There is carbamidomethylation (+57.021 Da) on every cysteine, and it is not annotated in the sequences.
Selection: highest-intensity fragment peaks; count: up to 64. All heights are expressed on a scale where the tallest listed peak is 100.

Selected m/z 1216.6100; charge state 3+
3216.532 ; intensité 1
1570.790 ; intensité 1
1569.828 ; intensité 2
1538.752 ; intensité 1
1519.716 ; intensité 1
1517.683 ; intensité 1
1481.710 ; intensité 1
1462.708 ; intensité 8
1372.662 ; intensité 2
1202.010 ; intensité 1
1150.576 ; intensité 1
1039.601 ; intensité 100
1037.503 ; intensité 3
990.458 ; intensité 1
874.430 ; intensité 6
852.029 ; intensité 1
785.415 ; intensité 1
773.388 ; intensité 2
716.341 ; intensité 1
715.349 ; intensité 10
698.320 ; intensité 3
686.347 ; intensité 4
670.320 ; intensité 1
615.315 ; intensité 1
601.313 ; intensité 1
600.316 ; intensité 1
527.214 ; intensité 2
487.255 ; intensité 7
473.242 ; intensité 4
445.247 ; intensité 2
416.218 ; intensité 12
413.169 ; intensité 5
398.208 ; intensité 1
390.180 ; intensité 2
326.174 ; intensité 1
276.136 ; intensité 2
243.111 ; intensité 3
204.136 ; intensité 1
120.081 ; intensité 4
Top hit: [Acetyl]-LLLLCSGLAGQTLFQNPEEGWQLYTSAQAPDGK
Confidence: 0.90
Modified residues: acetylation on the N-terminus; Molecular formula: C163H251N41O52S; Monoisotopic mass: 3646.7977 Da; Mass error: +2.9 ppm; Backbone bonds with an ion: 9 of 32; Observed mass: 3646.808 Da; Residues the ladder does not order: L1-Q22, P30-D31, G32-K33
Labelled peaks: 416.22: y4 | 487.26: y5 | 874.43: y9 | 413.17: int(PEEG) | 120.08: immonium F | 686.35: y7 | 1037.50: y10 | 773.39: y8 | 390.18: int(FQN) | 615.32: y6 | 1150.58: y11 | 204.14: y2 | 398.21: y4-H2O

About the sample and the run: Organism of origin: Homo sapiens. Fragmentation by HCD.